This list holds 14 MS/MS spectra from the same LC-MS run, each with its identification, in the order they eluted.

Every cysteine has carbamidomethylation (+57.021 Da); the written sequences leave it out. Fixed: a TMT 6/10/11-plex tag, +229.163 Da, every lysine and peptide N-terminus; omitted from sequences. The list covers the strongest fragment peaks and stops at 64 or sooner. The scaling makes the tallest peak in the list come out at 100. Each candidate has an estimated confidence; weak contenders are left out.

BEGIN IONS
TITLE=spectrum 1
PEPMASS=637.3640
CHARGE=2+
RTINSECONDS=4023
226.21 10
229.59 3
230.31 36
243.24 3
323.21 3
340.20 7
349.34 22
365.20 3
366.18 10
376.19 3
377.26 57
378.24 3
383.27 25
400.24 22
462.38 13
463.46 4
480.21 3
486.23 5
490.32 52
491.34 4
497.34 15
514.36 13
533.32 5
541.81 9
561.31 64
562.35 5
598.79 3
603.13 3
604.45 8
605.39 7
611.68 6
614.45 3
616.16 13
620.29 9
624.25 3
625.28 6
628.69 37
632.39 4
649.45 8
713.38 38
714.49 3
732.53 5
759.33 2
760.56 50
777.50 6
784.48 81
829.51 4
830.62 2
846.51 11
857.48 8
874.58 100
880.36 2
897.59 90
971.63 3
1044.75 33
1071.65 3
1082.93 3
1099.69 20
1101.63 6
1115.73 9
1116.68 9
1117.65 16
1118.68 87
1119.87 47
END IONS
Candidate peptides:
#1 FLAAQNPQR - 0.99
Explained peaks: b6 874.58, y8 897.59, y7 784.48, b3 561.31, b1 377.26, b2 490.32, b5 760.56, y6 713.38, precursor-H2O++ 628.69, y3-NH3 383.27, y3 400.24, a1 349.34, b8 1099.69, y4-NH3 497.34, y4 514.36, a2 462.38, a4 604.45, b6-NH3 857.48, y5-NH3 625.28, a5 732.53, b3 iso1 562.35, b4 632.39, b2 iso1 491.34, b4-H2O 614.45, b1 iso1 378.24, y6 iso1 714.49, a8 1071.65, b7 971.63

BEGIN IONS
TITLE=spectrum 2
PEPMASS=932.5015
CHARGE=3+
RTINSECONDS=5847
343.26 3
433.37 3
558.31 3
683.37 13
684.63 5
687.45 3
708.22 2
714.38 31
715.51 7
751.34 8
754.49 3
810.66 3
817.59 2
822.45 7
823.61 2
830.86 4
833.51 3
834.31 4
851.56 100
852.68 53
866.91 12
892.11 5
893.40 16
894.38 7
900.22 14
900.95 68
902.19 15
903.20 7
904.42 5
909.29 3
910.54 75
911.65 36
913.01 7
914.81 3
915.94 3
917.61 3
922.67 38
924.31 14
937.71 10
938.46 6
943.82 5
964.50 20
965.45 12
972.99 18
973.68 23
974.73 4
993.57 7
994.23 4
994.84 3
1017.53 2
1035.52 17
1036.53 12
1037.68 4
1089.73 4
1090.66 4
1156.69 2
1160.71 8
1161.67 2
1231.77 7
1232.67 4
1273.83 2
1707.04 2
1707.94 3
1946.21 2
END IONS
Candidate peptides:
#1 QEAGVPVPPPATATDAAAAPAPATAPAR - 0.90
Explained peaks: y9 851.56, b7 910.54, y9 iso1 852.68, y10 922.67, b7 iso1 911.65, b5 714.38, b19-H2O++ or b19-NH3++ 964.50, b19++ 972.99, y7 683.37, b16++ 866.91, b18++ 937.71, y11 993.57, b5 iso1 715.51, b15++ 830.86, y3 343.26, b3 558.31, y9-H2O 833.51, y8 754.49

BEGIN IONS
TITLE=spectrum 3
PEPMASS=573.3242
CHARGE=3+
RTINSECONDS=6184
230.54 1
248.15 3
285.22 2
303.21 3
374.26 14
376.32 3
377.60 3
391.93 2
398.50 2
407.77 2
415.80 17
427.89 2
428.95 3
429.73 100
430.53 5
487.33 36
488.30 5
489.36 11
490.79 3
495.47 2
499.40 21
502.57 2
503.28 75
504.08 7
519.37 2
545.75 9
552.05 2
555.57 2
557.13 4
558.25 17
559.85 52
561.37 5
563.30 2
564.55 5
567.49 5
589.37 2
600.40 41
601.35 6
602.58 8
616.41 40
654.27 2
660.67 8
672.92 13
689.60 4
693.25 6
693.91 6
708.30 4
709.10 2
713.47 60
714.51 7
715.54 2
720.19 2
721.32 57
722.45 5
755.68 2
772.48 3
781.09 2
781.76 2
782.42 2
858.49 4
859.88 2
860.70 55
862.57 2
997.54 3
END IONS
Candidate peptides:
#1 GAEAYHFLILAQR - 0.99
Explained peaks: b6++ 429.73, b7++ 503.28, y6 713.47, b5 721.32, y7 860.70, b8++ 559.85, y5 600.40, y10++ or b9++ 616.41, y4 or b3 487.33, y8++ 499.40, b4 558.25, y3 374.26, b10++ 672.92, y6 iso1 714.51, y5 iso1 601.35, b5 iso1 722.45, b6 858.49, y2 303.21, b12++ 772.48, y8 997.54, y2-H2O 285.22

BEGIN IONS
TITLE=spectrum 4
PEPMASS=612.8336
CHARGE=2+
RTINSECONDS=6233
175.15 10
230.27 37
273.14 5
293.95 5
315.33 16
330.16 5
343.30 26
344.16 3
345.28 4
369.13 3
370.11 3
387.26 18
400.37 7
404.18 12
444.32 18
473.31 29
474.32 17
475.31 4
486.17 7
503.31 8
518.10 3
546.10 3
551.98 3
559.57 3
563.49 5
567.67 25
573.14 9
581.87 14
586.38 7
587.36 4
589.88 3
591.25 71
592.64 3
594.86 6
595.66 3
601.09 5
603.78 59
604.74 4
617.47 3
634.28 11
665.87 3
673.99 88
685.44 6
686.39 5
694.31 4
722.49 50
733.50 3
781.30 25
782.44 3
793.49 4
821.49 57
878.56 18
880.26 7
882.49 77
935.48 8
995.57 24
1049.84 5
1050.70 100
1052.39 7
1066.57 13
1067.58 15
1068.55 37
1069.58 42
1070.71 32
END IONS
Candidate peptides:
#1 LTFMVGGDR - 0.99
Explained peaks: b8 1050.70, y8 882.49, b3 591.25, precursor-H2O++ 603.78, b5 821.49, b4 722.49, b1 343.30, y7 781.30, b2 444.32, b6 878.56, y4-NH3 387.26, a1 315.33, y4 404.18, y6 634.28, y1 175.15, y5 503.31, b7 935.48, y5-NH3 486.17, a3 563.49, y2-NH3 273.14, y3-NH3 330.16, a5 793.49, y7 iso1 782.44

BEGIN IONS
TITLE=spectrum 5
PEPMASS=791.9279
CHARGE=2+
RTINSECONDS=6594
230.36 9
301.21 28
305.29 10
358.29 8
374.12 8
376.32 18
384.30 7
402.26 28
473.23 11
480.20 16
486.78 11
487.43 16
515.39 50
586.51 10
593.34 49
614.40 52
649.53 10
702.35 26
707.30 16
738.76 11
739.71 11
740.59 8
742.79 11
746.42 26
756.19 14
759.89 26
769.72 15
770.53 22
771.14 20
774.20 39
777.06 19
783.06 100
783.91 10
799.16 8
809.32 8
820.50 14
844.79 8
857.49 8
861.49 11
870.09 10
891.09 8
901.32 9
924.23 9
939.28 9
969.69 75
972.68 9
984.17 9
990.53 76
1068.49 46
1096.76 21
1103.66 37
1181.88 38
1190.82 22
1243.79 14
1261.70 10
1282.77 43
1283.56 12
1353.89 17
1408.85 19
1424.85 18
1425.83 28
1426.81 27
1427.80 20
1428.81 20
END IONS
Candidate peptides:
#1 ATLVCSEISAFR - 0.99
Explained peaks: precursor-H2O++ 783.06, b7 990.53, y8 969.69, b4 614.40, b3 515.39, y5 593.34, y9 1068.49, y11 1282.77, b8 1103.66, b2 402.26, b1 301.21, a5 746.42, b11 1408.85, y4 480.20, a3 487.43, b6 861.49, a4 586.51, b10 1261.70, y7 809.32, b2-H2O 384.30

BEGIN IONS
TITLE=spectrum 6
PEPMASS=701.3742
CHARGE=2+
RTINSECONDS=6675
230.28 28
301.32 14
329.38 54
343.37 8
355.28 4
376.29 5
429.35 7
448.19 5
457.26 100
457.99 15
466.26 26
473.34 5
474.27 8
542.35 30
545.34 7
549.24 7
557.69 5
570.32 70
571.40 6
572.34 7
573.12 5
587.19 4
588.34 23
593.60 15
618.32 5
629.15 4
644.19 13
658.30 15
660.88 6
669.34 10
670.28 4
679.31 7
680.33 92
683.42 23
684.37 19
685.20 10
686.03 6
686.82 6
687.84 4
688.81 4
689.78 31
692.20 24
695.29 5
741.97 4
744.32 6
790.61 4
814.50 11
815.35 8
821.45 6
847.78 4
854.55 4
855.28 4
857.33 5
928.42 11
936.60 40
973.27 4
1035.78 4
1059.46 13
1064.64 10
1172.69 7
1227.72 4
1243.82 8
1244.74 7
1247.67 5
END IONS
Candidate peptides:
#1 LMALYDQYR - 0.99
Explained peaks: b6 936.60, y3 466.26, precursor-H2O++ 692.20, b4 658.30, y8 1059.46, y7 928.42, b7 1064.64, b1 343.37, b2 474.27, b3 545.34, y6++ 429.35, y5 744.32, b5 821.45, y6 857.33, y3-H2O 448.19, b8 1227.72

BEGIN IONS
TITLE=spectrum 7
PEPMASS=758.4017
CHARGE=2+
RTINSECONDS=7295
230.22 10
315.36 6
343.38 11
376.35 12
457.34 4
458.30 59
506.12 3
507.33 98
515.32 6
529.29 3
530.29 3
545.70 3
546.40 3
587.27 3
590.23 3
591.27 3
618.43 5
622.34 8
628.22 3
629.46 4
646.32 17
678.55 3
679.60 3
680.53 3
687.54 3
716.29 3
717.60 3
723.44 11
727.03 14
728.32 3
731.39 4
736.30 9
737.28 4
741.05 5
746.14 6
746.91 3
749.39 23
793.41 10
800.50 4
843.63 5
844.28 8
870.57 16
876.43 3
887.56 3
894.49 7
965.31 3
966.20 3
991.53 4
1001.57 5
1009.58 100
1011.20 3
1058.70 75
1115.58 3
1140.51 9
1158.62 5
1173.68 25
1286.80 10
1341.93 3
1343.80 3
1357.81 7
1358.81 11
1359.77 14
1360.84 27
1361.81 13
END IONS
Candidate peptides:
#1 LDGMFTDMK - 0.99
Explained peaks: b7 1009.58, y2 507.33, y7 1058.70, b2 458.30, y8 1173.68, precursor-H2O++ 749.39, b4 646.32, y5 870.57, y1 376.35, y4 723.44, b1 343.38, b5 793.41, b8 1140.51, y3 622.34, b6 894.49, b3 515.32, a1 315.36, a4 618.43, y6 1001.57, b7-H2O 991.53, y8++ 587.27, b6-H2O 876.43

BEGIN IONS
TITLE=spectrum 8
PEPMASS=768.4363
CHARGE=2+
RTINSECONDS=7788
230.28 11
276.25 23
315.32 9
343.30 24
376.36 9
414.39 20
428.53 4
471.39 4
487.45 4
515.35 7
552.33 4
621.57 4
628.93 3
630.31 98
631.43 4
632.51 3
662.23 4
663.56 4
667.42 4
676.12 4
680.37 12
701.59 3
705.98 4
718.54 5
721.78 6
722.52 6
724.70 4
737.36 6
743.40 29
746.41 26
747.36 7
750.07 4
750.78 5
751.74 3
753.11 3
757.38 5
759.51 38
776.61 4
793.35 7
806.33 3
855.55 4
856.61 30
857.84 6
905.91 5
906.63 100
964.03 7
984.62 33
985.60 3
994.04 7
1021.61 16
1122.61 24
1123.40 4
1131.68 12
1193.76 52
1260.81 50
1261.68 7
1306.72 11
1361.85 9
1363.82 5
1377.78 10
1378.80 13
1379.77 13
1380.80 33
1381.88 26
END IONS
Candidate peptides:
#1 LATDLLQFETR - 0.99
Explained peaks: y7 906.63, b4 630.31, y10 1193.76, b9 1260.81, precursor-H2O++ 759.51, b7 984.62, b6 856.61, b5 743.40, b1 343.30, y9 1122.61, y2 276.25, b2 414.39, y8 1021.61, y5 680.37, b8 1131.68, a1 315.32, b10 1361.85, y6 793.35, b9 iso1 1261.68, b3 515.35, b4 iso1 631.43, a3 487.45, y4 552.33, b7 iso1 985.60

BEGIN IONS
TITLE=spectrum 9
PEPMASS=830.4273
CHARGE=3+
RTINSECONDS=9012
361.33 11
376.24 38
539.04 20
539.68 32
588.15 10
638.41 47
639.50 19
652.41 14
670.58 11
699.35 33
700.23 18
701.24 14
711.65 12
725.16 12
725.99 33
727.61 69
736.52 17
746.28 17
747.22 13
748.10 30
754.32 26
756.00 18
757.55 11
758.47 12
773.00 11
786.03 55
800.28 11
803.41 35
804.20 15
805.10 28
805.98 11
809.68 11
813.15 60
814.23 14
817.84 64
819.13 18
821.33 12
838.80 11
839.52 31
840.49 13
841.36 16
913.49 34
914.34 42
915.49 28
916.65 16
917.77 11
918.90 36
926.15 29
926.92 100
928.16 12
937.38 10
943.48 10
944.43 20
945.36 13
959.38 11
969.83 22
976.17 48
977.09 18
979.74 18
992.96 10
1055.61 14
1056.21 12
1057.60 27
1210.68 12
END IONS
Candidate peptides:
#1 ADAM(+15.99)TEAAEDFLNNIVYK - 0.90
Explained peaks: b15++ 926.92, b13++ 813.15, b16++ 976.17, y3 638.41, y1 376.24, b11++ 699.35, b17++ 1057.60, y3 iso1 639.50, b12++ 756.00, y6 979.74

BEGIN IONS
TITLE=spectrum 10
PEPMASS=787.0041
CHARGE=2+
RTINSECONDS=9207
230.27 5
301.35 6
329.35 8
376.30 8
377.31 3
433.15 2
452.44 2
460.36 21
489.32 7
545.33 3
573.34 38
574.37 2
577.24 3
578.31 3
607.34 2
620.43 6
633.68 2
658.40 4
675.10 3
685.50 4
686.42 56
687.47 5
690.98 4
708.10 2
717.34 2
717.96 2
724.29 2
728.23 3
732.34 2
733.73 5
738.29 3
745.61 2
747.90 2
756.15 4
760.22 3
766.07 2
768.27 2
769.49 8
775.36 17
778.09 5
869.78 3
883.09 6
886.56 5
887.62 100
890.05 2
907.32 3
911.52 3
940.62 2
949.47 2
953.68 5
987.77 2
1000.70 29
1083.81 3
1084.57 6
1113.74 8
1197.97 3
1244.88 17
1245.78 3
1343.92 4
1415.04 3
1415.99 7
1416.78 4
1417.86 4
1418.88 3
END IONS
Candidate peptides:
#1 VMILPGLMLK - 0.99
Explained peaks: y6 887.62, b4 686.42, b3 573.34, y7 1000.70, b2 460.36, y9 1244.88, y1 376.30, y8 1113.74, b1 329.35, y2 489.32, a1 301.35, y3 620.43, b8 1084.57, b4 iso1 687.47, precursor-H2O++ 778.09, b7 953.68, a4 658.40, a3 545.33, y9 iso1 1245.78, y1 iso1 377.31, b3 iso1 574.37

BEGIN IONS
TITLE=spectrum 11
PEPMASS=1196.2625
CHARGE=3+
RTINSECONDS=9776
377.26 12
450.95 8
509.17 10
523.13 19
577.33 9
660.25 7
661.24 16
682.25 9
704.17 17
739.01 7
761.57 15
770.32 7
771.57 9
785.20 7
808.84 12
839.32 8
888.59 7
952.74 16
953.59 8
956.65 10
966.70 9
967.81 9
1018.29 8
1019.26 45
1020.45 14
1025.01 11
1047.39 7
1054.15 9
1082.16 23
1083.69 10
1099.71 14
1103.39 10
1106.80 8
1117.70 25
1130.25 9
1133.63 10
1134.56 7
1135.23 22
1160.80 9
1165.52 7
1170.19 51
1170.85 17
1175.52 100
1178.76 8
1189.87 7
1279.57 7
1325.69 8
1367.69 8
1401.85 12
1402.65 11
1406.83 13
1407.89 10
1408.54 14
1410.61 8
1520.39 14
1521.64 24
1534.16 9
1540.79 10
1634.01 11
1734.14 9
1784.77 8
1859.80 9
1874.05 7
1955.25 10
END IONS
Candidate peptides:
#1 M(+15.99)SLFDIEDETIDAEVLNSMAVTQEHFK - 0.99
Explained peaks: y7 1117.70, b17-H2O++ 1082.16, y10++ 704.17, y8-H2O 1170.85, b6 952.74, y7-H2O 1099.71, y10 1406.83, b1 377.26, y12 1634.01, y16++ or b16-H2O++ 1025.01, y10 iso1 1407.89, y4-H2O 771.57, b3 577.33, b9 1325.69, b5 839.32, b6 iso1 953.59, b8-H2O 1178.76

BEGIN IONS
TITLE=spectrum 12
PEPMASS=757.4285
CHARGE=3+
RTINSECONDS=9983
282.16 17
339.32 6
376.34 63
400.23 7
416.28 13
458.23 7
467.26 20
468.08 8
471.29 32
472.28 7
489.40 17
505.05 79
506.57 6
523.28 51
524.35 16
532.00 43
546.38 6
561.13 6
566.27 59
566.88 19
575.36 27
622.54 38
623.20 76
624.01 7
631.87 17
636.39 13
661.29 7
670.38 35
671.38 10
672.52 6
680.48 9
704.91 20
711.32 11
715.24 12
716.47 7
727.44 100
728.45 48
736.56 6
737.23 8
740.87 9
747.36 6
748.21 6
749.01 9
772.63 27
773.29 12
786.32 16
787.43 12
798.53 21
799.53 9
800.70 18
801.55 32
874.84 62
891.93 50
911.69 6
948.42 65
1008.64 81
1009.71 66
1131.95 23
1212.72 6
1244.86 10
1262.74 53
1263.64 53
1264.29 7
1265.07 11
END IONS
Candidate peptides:
#1 GLAPFAM(+15.99)ESLPLAGFFK - 0.99
Explained peaks: y4 727.44, y7 1008.64, y7++ 505.05, y7 iso1 1009.71, b16++ 948.42, y1 376.34, b15++ 874.84, b9-H2O++ 566.27, b10 1262.74, b10 iso1 1263.64, y2 523.28, y4 iso1 728.45, b8++ 532.00, y3 670.38, b3 471.29, b9++ 575.36, b13++ 772.63, y5 798.53, b7++ 467.26, b10++ 631.87, y2 iso1 524.35, y3 iso1 671.38, b11++ 680.48, y5 iso1 799.53, b12++ 737.23, b3 iso1 472.28, b2 400.23, y6 911.69

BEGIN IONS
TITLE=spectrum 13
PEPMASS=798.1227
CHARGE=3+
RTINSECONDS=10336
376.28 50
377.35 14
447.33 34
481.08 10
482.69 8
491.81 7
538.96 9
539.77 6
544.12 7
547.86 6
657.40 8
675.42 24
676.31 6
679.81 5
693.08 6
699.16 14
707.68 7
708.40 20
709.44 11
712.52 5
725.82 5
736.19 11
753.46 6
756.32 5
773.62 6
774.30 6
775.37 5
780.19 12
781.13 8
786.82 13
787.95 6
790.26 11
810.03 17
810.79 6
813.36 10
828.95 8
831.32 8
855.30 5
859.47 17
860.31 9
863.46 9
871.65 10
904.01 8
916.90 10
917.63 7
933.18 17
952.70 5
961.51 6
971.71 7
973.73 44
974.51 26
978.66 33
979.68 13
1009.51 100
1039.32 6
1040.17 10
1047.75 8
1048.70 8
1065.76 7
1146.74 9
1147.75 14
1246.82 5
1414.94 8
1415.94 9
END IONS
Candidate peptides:
#1 SNILSSFPAPDLFVDLAK - 0.99
Explained peaks: b17++ 1009.51, y1 376.28, b16++ 973.73, y2 447.33, b7 978.66, y4 675.42, y11++ 708.40, b14++ or y14-H2O++ 859.47, b13++ 810.03, y11-H2O++ 699.16, y1 iso1 377.35, b7 iso1 979.68, b15++ 916.90, b6-H2O 813.36, b9 1146.74, y11 iso1 1415.94, b4 657.40, y11 1414.94, b6 831.32, b7-NH3 961.51, y4 iso1 676.31, b11++ 679.81, y9 1246.82

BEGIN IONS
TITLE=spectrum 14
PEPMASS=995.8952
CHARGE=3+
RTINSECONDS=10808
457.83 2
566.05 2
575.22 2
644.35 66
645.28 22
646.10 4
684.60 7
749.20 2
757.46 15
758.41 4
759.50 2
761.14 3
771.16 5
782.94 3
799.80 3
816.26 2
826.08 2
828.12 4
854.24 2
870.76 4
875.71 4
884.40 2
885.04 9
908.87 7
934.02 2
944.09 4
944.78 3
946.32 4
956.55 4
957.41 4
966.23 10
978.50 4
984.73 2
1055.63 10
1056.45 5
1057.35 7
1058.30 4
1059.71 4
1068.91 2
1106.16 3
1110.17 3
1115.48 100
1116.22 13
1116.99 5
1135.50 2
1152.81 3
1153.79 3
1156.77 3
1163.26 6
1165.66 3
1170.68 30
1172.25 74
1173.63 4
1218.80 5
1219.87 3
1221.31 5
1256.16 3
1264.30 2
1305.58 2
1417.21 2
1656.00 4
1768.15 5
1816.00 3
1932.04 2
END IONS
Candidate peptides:
#1 IDLLNTGTLPNCLLYGQLLPASLTR - 0.90
Explained peaks: b18++ 1115.48, y6 644.35, b9 1170.68, y6 iso1 645.28, y7 757.46, b15++ 966.23, y10 1055.63, b4 684.60, b14 1768.15, y10 iso1 1056.45, y11 1218.80, b13++ 828.12, b7 956.55, y7 iso1 758.41, y11 iso1 1219.87, b18-H2O++ 1106.16, y16 1816.00, b14++ 884.40

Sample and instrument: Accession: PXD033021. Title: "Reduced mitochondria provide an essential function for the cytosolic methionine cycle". Sample: Paratrimastix pyriformis. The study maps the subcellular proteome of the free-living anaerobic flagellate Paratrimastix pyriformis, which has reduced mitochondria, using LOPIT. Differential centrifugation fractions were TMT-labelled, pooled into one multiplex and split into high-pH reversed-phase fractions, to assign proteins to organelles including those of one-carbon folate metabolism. Experimental condition: material: cells; tmt channels: differential centrifugation subcellular fractions (LOPIT). Digestion was done with trypsin. The measurements used Orbitrap Fusion as the mass spectrometer and CID for fragmentation. MS2 resolution: low (0.5 m/z tolerance).